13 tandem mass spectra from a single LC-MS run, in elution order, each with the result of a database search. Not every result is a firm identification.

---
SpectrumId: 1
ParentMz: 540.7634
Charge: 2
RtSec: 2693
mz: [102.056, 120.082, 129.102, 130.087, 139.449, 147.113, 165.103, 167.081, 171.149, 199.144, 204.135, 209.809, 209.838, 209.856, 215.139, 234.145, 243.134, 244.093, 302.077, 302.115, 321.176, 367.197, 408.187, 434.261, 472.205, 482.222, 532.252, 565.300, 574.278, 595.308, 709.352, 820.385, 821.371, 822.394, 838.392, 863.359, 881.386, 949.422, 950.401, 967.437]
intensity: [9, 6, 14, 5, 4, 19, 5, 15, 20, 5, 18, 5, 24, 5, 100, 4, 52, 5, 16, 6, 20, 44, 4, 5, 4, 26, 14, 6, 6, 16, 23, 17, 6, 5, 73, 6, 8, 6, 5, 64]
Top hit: IEENLDYGK (firm)
Source protein: DNA-directed RNA polymerase subunit alpha (rpoA, A0A3S6QM59)
Fragment ions: y1 +K at 147.113, y2 +G at 204.135, y3 +Y at 367.197, y4 +D at 482.222, y5 +L at 595.308, y6 +N at 709.352, y7 +E at 838.392, y8 +E at 967.437, b2 +IE at 243.134, y1-H2O at 129.102, y1-NH3 at 130.087, y7-H2O at 820.385, y7-NH3 at 821.371, y8-H2O at 949.422, y8-NH3 at 950.401, a2 at 215.139, precursor-NH3^2 at 532.252, int. EN at 244.093, int. ENLD at 472.205, Imm-E at 102.056

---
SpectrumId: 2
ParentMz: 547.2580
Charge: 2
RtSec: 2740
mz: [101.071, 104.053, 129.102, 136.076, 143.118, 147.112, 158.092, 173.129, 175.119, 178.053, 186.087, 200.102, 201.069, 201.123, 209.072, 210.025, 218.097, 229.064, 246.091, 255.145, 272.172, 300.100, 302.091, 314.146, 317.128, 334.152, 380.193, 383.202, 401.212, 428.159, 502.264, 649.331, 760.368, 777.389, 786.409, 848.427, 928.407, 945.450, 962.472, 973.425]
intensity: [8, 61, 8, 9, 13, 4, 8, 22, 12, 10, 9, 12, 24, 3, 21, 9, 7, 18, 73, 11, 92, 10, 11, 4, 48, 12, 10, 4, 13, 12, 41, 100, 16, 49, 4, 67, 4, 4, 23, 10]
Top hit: MNAQFTEPR (firm)
Source protein: Peptidase T (pepT, A0A3Q8CYM1)
Fragment ions: y1 +R at 175.119, y2 +P at 272.172, y3 +E at 401.212, y4 +T at 502.264, y5 +F at 649.331, y6 +Q at 777.389, y7 +A at 848.427, y8 +N at 962.472, b2 +MN at 246.091, b3 +A at 317.128, y1-NH3 at 158.092, y2-NH3 at 255.145, y3-H2O at 383.202, y6-NH3 at 760.368, y6-H2O^2 at 380.193, y8-NH3 at 945.450, b2-NH3 at 229.064, b3-NH3 at 300.100, b4-NH3 at 428.159, a2 at 218.097, int. NA at 186.087, int. AQ at 200.102, int. NAQ at 314.146, Imm-Q at 101.071, Imm-M at 104.053

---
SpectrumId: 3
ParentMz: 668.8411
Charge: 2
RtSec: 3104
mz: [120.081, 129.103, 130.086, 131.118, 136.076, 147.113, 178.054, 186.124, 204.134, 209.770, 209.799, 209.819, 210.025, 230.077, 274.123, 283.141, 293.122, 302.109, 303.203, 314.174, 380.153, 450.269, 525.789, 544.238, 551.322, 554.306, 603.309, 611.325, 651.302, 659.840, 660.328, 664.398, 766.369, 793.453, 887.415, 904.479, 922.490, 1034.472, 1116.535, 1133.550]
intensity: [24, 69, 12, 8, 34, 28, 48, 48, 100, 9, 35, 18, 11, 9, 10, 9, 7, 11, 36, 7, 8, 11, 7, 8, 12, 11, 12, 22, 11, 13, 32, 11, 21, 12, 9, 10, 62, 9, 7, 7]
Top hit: DNGKEEITFVGK (firm)
Source protein: DUF5640 domain-containing protein (BSQ49_12200, A0A3Q8CYH9)
Fragment ions: y1 +K at 147.113, y2 +G at 204.134, y3 +V at 303.203, y4 +F at 450.269, y5 +T at 551.322, y6 +I at 664.398, y7 +E at 793.453, y8 +E at 922.490, y9^2 +K at 525.789, y10^2 +G at 554.306, y11^2 +N at 611.325, b2 +DN at 230.077, b5 +GKE at 544.238, b8 +EIT at 887.415, b9 +F at 1034.472, b10 +V at 1133.550, y1-H2O at 129.103, y1-NH3 at 130.086, y2-H2O at 186.124, y8-H2O at 904.479, b10-NH3 at 1116.535, precursor-H2O^2 at 659.840, precursor-NH3^2 at 660.328, Imm-F at 120.081

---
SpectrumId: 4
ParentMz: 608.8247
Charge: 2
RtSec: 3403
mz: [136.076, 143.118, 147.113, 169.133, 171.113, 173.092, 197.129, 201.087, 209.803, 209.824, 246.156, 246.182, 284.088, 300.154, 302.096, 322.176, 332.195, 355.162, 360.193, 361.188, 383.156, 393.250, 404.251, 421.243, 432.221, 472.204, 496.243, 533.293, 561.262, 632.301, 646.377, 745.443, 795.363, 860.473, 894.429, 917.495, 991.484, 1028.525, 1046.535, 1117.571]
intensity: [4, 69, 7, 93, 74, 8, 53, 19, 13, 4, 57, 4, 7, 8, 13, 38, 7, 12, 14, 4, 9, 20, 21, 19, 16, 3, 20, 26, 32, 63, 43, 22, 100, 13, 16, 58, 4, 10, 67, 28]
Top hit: VAEGDVLEGTVK (fair); or VAEGDVIEGTVK (speculative)
The sequence fits with Ile and with Leu.
Fragment ions for the first candidate: y1 +K at 147.113, y2 +V at 246.182, y4 +GT at 404.251, y5 +E at 533.293, y6 +L at 646.377, y7 +V at 745.443, y8 +D at 860.473, y9 +G at 917.495, y10 +E at 1046.535, y11 +A at 1117.571, b2 +VA at 171.113, b3 +E at 300.154, b5 +GD at 472.204, y10-H2O at 1028.525, a2 at 143.118, int. AE-CO at 173.092, int. AE at 201.087, int. EGD-H2O at 284.088, int. EGD at 302.096

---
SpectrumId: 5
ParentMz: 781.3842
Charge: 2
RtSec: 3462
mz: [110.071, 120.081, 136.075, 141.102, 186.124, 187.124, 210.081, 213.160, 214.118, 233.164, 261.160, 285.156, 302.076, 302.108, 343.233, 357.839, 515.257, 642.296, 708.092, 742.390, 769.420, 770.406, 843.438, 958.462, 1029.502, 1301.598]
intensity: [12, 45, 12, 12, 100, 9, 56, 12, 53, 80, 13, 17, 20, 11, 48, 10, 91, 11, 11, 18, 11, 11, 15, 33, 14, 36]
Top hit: FIGTNADTNLPNER (good)
Fragment ions: y4 at 515.257, y6 +NL at 742.390, y7 +T at 843.438, y8 +D at 958.462, y9 +A at 1029.502, y12 +GTN at 1301.598, b2 +FI at 261.160, y12-H2O^2 at 642.296, a2 at 233.164, Imm-F at 120.081

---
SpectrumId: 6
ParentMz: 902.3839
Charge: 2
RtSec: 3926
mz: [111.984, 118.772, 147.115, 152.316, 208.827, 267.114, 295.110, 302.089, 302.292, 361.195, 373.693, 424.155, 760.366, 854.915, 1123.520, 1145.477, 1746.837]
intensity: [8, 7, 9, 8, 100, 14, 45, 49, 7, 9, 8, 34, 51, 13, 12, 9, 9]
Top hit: M[+15.9949]FEEQTFDPQMQEK (good)
Source protein: Probable endonuclease 4 (nfo, A0A3Q8CM03)
Fragment ions: y1 +K at 147.115, y6 at 760.366, y9 +TFD at 1123.520, b2 +M[+15.9949]F at 295.110, b3 +E at 424.155, a2 at 267.114

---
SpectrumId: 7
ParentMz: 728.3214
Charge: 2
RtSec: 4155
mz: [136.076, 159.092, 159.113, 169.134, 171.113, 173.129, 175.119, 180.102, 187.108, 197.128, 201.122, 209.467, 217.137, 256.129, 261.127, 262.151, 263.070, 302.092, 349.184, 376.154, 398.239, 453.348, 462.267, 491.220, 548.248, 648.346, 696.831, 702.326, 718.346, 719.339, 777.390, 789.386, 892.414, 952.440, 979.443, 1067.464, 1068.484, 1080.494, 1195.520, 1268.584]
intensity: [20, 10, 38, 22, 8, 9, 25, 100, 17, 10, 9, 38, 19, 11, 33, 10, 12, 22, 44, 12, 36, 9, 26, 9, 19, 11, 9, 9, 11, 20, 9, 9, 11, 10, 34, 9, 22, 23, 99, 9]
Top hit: IM[+15.9949]DTSDEWISSR (firm)
Fragment ions: y1 +R at 175.119, y2 +S at 262.151, y3 +S at 349.184, y4 +I at 462.267, y5 +W at 648.346, y6 +E at 777.390, y7 +D at 892.414, y8 +S at 979.443, y9 +T at 1080.494, y10 +D at 1195.520, b2 +IM[+15.9949] at 261.127, b3 +D at 376.154, b2-CH4SO at 197.128, int. IS-CO at 173.129, int. IS at 201.122, int. M[+15.9949]D at 263.070, Imm-W at 159.092

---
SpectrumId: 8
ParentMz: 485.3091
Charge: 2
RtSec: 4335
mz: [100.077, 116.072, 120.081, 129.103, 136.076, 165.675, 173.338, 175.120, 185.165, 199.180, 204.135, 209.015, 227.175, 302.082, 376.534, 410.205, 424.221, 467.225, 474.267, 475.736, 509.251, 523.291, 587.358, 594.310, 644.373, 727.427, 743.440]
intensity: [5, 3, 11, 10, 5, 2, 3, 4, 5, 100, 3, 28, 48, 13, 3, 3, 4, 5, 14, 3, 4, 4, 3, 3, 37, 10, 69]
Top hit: LIVGLGNVGK (firm)
Source protein: Peptidyl-tRNA hydrolase (pth, A0A3S6QMI0)
Fragment ions: y2 +GK at 204.135, y5 +GNV at 474.267, y7 +GL at 644.373, y8 +V at 743.440, b2 +LI at 227.175, y1-H2O at 129.103, a2 at 199.180

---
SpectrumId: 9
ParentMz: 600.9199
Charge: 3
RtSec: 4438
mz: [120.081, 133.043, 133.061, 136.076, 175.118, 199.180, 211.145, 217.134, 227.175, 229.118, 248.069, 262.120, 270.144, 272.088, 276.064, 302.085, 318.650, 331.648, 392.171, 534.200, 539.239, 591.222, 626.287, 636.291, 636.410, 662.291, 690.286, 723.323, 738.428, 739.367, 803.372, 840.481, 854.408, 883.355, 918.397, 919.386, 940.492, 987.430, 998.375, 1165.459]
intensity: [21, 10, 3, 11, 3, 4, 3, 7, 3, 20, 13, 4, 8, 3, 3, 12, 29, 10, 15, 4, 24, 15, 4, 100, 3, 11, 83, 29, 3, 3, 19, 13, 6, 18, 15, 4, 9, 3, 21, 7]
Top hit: DRM[+15.9949]DGVIDC[+57.0215]SPFGC[+57.0215]R (firm)
Source protein: S-ribosylhomocysteine lyase (luxS, A0A3Q8CX78)
Fragment ions: y1 +R at 175.118, y3 +GC[+57.0215] at 392.171, y4 +F at 539.239, y5 +P at 636.291, y5^2 at 318.650, y6 +S at 723.323, y7 +C[+57.0215] at 883.355, y8 +D at 998.375, b4 at 534.200, b5 +G at 591.222, b6 +V at 690.286, b7 +I at 803.372, b8 +D at 918.397, b10 +C[+57.0215]S at 1165.459, b6-CH4SO at 626.287, b7-CH4SO at 739.367, a6 at 662.291, int. ID at 229.118, int. C[+57.0215]S at 248.069, int. DC[+57.0215] at 276.064, Imm-F at 120.081, Imm-C(cam) at 133.043

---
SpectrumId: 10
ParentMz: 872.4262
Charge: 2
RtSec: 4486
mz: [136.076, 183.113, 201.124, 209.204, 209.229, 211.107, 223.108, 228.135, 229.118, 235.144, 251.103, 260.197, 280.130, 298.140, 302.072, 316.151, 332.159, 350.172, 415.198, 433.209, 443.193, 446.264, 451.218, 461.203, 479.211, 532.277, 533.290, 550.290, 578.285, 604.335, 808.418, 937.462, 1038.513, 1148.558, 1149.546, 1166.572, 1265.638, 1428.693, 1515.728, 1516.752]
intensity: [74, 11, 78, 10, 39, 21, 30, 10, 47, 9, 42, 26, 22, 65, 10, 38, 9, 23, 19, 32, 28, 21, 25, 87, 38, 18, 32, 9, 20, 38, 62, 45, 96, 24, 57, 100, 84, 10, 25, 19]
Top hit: EVSYVQTEGFASGELK (firm)
Source protein: Glutamine--fructose-6-phosphate aminotransferase [isomerizing] (glmS, A0A3S6QRI9)
Fragment ions: y2 +LK at 260.197, y4 +GE at 446.264, y5 +S at 533.290, y6 +A at 604.335, y8 +GF at 808.418, y9 +E at 937.462, y10 +T at 1038.513, y11 +Q at 1166.572, y12 +V at 1265.638, y13 +Y at 1428.693, y14 +S at 1515.728, b2 +EV at 229.118, b3 +S at 316.151, b4 +Y at 479.211, b5 +V at 578.285, y11-H2O at 1148.558, y11-NH3 at 1149.546, b2-H2O at 211.107, b3-H2O at 298.140, b4-H2O at 461.203, a2 at 201.124, a4 at 451.218, a5 at 550.290, int. SY-CO at 223.108, int. VQ at 228.135, int. SY at 251.103, int. VSY-H2O at 332.159, int. VSY at 350.172, Imm-Y at 136.076

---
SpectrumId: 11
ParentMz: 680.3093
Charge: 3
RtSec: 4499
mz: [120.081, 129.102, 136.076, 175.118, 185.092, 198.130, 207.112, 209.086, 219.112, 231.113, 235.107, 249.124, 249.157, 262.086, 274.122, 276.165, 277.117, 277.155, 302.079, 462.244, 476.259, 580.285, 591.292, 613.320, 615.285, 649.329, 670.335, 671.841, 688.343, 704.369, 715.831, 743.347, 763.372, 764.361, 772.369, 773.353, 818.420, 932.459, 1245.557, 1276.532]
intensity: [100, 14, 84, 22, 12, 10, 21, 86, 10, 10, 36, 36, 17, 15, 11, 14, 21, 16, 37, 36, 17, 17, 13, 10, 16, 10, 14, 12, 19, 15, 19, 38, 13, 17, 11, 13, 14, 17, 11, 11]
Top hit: YATC[+57.0215]ISVNDEIC[+57.0215]HGFPR (good)
Source protein: Methionine aminopeptidase (map, A0A3Q8CDX8)
Fragment ions: y1 +R at 175.118, y4 +GFP at 476.259, y5 +H at 613.320, y6 +C[+57.0215] at 773.353, y12^2 at 715.831, y13^2 +I at 772.369, b2 +YA at 235.107, y13-H2O^2 at 763.372, a2 at 207.112, Imm-F at 120.081, Imm-Y at 136.076

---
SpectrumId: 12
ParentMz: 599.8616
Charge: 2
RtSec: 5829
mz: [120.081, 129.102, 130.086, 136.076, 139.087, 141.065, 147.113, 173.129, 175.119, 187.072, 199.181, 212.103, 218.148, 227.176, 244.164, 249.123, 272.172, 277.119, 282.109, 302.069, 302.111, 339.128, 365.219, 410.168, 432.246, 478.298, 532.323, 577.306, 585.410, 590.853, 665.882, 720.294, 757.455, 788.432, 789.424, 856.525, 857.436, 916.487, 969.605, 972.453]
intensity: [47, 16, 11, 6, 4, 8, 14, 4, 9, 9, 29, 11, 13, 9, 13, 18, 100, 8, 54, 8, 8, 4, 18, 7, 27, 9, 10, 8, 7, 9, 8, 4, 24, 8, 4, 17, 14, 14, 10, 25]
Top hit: QTIVGDIALLR (good)
Fragment ions: y1 +R at 175.119, y5 at 585.410, y7 +GD at 757.455, y8 +V at 856.525, y9 +I at 969.605, b2-H2O at 212.103, precursor-H2O^2 at 590.853

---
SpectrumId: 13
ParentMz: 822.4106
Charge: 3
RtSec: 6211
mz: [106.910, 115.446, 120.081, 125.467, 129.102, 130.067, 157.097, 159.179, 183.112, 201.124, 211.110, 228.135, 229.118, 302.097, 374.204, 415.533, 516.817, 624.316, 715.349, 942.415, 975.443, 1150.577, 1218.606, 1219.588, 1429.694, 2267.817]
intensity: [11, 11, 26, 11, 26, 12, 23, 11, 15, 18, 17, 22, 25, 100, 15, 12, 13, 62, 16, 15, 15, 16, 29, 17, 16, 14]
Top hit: GVAIEMVHFFSPPYTSEQALNK (tentative)
Fragment ions: y10 at 1150.577, y11^2 +P at 624.316, b2 +GV at 157.097, b3 +A at 228.135, b11 at 1218.606, a2 at 129.102, Imm-F at 120.081

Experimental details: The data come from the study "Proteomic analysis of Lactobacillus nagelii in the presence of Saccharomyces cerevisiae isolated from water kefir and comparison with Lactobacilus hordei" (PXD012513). Sample details: organism: Liquorilactobacillus hordei; strain: TMW 1.1822; material: whole culture cells; treatment: none (single culture); time: 10 hour; medium: water kefir medium. The digest was prepared with trypsin. Instrument: Q Exactive HF; fragmentation: HCD.